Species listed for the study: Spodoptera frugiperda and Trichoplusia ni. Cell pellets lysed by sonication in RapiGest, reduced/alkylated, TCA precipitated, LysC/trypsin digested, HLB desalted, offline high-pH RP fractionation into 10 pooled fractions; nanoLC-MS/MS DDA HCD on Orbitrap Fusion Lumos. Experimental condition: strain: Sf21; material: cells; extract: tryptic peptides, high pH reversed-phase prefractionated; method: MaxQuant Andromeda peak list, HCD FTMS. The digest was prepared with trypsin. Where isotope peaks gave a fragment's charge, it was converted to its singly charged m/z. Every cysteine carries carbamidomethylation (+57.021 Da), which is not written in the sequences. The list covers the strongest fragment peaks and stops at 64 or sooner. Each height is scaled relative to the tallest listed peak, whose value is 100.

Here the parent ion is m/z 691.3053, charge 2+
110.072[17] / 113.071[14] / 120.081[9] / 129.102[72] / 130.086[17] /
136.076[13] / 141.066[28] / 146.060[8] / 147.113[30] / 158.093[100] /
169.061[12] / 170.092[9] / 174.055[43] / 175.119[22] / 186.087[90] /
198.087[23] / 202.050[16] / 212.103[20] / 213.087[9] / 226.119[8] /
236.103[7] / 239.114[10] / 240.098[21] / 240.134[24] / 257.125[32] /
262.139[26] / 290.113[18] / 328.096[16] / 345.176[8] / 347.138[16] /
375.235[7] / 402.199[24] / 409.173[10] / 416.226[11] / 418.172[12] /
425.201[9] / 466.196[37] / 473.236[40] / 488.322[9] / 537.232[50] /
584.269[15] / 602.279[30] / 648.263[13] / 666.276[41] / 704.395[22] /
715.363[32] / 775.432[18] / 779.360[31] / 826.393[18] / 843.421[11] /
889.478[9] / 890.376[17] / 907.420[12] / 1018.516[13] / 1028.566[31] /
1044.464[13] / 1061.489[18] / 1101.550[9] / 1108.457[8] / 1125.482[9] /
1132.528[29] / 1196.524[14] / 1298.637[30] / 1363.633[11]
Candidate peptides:
  NAAW[Dioxidation]QLEAGM[Oxidation]DK	90%
Chemical formula: C57H88N16O22S; Calculated mass: 1380.5980 Da; Intensity explained: 61%; Backbone bonds with an ion: 10 of 11; Precursor neutral mass: 1380.596 Da; Order not shown by the fragments: N1-A2
Marked peaks:
110.072[17] (unassigned) / 113.071[14] (unassigned) / 120.081[9] (unassigned) / 129.102[72] (y1-H2O) / 130.086[17] (y1-NH3) /
136.076[13] (unassigned) / 141.066[28] (unassigned) / 146.060[8] (unassigned) / 147.113[30] (y1) / 158.093[100] (a2) /
169.061[12] (b2-NH3) / 170.092[9] (unassigned) / 174.055[43] (unassigned) / 175.119[22] (unassigned) / 186.087[90] (b2) /
198.087[23] (unassigned) / 202.050[16] (unassigned) / 212.103[20] (unassigned) / 213.087[9] (unassigned) / 226.119[8] (unassigned) /
236.103[7] (unassigned) / 239.114[10] (b3-H2O) / 240.098[21] (b3-NH3) / 240.134[24] (unassigned) / 257.125[32] (b3) /
262.139[26] (y2) / 290.113[18] (internal AW[Dioxidation]) / 328.096[16] (unassigned) / 345.176[8] (y3-CH4SO) / 347.138[16] (unassigned) /
375.235[7] (unassigned) / 402.199[24] (y4-CH4SO) / 409.173[10] (y3) / 416.226[11] (unassigned) / 418.172[12] (internal AW[Dioxidation]Q) /
425.201[9] (unassigned) / 466.196[37] (y4) / 473.236[40] (y5-CH4SO) / 488.322[9] (unassigned) / 537.232[50] (y5) /
584.269[15] (unassigned) / 602.279[30] (y6-CH4SO) / 648.263[13] (y6-H2O) / 666.276[41] (y6) / 704.395[22] (unassigned) /
715.363[32] (y7-CH4SO) / 775.432[18] (unassigned) / 779.360[31] (y7) / 826.393[18] (unassigned) / 843.421[11] (y8-CH4SO) /
889.478[9] (unassigned) / 890.376[17] (unassigned) / 907.420[12] (y8) / 1018.516[13] (unassigned) / 1028.566[31] (unassigned) /
1044.464[13] (unassigned) / 1061.489[18] (y9-CH4SO) / 1101.550[9] (unassigned) / 1108.457[8] (y9-NH3) / 1125.482[9] (y9) /
1132.528[29] (y10-CH4SO) / 1196.524[14] (y10) / 1298.637[30] (unassigned) / 1363.633[11] (unassigned)